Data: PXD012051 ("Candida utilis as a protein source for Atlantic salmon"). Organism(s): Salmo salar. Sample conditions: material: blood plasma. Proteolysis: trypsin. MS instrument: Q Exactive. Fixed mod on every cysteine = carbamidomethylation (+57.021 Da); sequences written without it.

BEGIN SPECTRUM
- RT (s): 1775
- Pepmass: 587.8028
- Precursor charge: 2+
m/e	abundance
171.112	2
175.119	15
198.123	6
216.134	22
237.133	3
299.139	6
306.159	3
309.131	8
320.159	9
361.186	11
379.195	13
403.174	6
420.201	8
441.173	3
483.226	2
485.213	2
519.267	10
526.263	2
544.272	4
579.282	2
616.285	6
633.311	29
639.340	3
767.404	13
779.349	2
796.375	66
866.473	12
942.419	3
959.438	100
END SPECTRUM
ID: NGHVQLSTYR
How sure: 0.99
Other contenders: none in contention
Modified residues: none
Formula: C50H79N17O16
Calculated mass: 1173.5891 Da
Mass error: +1.7 ppm
Share of listed intensity explained: 15%
Backbone bonds with an ion: 5 of 9
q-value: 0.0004
Organism: Salmo salar
Cleavage: one end was not made by the enzyme
Stretches of unproven order: N1-H3, S7-Y9
Fragment ions: 175.119 [y1]; 526.263 [y4]; 639.340 [y5]; 767.404 [y6]; 866.473 [y7]; 309.131 [b3]; 579.282 [precursor-NH3^2]